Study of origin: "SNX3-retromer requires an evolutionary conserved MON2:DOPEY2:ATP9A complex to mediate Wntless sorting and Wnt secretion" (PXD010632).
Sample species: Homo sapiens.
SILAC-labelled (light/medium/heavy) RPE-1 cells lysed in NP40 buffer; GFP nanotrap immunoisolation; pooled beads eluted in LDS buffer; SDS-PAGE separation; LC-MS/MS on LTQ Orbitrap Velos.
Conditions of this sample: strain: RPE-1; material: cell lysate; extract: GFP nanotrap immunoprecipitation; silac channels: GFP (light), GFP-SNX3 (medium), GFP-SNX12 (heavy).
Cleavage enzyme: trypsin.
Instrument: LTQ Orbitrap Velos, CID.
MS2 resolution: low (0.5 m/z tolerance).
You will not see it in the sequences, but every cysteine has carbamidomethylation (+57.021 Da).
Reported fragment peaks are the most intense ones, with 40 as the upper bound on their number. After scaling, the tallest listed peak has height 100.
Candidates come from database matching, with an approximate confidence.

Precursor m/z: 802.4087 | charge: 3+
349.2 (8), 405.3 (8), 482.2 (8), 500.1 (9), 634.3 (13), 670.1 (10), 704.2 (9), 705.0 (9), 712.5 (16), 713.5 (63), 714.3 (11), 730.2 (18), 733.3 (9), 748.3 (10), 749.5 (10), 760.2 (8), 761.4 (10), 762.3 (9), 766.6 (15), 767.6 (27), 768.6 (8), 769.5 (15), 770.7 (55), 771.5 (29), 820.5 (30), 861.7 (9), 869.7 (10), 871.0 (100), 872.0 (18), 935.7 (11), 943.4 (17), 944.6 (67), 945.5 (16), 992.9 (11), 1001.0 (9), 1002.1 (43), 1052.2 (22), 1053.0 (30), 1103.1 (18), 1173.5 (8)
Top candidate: EATTDFTVDSR(+10.01)PLTQVGGDHIK(+8.01) - confident, 99%
Molecular formula: C90[13C]12H163N23[15N]6O37; Monoisotopic mass: 2404.1989 Da; Precursor error: +2.2 ppm; Intensity explained: 61%; Protein's organism: Homo sapiens; Precursor neutral mass: 2404.204 Da; Residues whose order the peaks leave open: E1-A2, D9-S10, R11-Q15, H20-K22
Peak labels: [(405.3, "y3"), (500.1, "b5-H2O"), (634.3, "y6"), (670.1, "y12++"), (713.5, "y13++ or b20+++"), (733.3, "y7"), (748.3, "b7-H2O"), (770.7, "y14++"), (820.5, "y15++"), (871.0, "y16++"), (943.4, "b18++"), (944.6, "y17++"), (1001.0, "b19++"), (1002.1, "y18++"), (1053.0, "y19++"), (1103.1, "y20++")]